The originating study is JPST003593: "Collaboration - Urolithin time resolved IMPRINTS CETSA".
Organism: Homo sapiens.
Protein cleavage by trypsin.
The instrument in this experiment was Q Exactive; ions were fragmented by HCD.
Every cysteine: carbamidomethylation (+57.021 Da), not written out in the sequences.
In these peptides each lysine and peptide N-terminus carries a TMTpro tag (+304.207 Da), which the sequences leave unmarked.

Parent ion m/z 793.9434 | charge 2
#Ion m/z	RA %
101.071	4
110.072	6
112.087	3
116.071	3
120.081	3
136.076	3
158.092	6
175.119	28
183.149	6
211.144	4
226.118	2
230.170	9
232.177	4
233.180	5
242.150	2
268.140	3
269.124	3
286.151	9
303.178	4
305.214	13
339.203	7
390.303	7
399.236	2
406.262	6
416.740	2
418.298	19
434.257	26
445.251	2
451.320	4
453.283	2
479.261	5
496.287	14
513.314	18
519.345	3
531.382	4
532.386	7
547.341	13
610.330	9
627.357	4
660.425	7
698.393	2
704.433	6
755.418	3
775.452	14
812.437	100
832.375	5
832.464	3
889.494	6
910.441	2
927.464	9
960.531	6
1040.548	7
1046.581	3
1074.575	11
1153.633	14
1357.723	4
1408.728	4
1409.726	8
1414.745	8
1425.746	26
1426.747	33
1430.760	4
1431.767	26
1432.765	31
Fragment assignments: 175.119: y1 | 303.178: y2 | 513.314: y4 | 627.357: y5 | 698.393: y6 | 755.418: y7 | 812.437: y8 | 927.464: y9 | 1040.548: y10 | 1153.633: y11 | 434.257: b1 | 547.341: b2 | 660.425: b3 | 775.452: b4 | 889.494: b6 | 960.531: b7 | 1074.575: b8 | 158.092: y1-NH3 | 286.151: y2-NH3 | 399.236: y3-NH3 | 496.287: y4-NH3 | 610.330: y5-NH3 | 910.441: y9-NH3 | 406.262: a1 | 519.345: a2 | 1046.581: a8 | 183.149: PL-CO internal | 211.144: PL internal | 242.150: LQ internal | 339.203: PLQ internal | 101.071: Q immonium | 112.087: R-NH3 immonium | 305.214: tag ion
Best hit: ELLDGGANPLQR
How sure: 99%
Modified residues: only the fixed ones; Chemical formula: C62[13C]7H116N18[15N]2O22; Theoretical neutral mass: 1585.8749 Da; Precursor error: -1.6 ppm; Matched intensity: 59%; Cleavages seen: 10 of 11; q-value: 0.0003; From protein: Mitochondrial disaggregase (CLPB, Q9H078); Residues: 284-295; Organism: Homo sapiens; Order taken from the database: P9-L10